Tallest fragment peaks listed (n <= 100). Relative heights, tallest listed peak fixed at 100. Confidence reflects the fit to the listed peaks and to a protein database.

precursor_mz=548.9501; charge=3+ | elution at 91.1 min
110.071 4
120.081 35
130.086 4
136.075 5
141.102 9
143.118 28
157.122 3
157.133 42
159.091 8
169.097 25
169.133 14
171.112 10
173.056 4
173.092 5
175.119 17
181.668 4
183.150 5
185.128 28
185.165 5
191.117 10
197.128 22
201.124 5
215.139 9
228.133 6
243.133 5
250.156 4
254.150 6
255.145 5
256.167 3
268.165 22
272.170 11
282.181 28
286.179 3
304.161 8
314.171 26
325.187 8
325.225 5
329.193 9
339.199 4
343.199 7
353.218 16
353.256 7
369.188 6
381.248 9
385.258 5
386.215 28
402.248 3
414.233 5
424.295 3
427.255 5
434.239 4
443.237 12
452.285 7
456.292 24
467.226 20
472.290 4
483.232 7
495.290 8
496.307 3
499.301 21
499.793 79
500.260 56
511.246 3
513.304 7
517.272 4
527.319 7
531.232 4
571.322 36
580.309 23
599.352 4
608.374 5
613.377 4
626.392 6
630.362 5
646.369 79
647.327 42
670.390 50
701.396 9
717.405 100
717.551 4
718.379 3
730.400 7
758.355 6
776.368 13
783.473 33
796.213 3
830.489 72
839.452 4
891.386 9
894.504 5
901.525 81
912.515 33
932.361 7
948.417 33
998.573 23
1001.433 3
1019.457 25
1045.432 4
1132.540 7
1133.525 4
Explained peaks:
- 175.119: y1 +R
- 272.170: y2 +P
- 329.193: y3 +G
- 443.237: y4 +N
- 500.260: y5 +G
- 647.327: y6 +F
- 776.368: y7 +E
- 891.386: y8 +D
- 948.417: y9 +G
- 1019.457: y10 +A
- 1132.540: y11 +L
- 171.112: b2 +AV
- 228.133: b3 +G
- 513.304: b6 +LTA
- 626.392: b7 +L
- 255.145: y2-NH3
- 483.232: y5-NH3
- 758.355: y7-H2O
- 1001.433: y10-H2O
- 495.290: b6-H2O
- 608.374: b7-H2O
- 143.118: a2
- 256.167: internal-ALA
- 286.179: internal-LTA
- 343.199: internal-GLTA
- 120.081: imm F
Interpretation: AVGLTALAGDEFGNGPR (confidence 0.99)
Calculated mass: 1643.8267 Da
Bonds covered: 13 of 16
Protein: PPE family protein PPE4 (PPE4, P9WI43)
Position in protein: 463-479
Precursor neutral mass: 1643.828 Da
Further peaks fit a co-eluting peptide: VPALAFLPNR/2 at m/z 549.33, with b2 197.128, b3 268.165, b4 381.248, y3 386.215, b5 452.285, y4 499.301, b6 599.352, y5 646.369, y6 717.405, y7 830.489, y8 901.525, y9 998.573

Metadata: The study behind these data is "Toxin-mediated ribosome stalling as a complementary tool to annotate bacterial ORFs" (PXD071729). In terms of species, the sample is from Mycobacterium tuberculosis H37Rv. Digest: trypsin. Mass spectrometer used: Orbitrap Eclipse.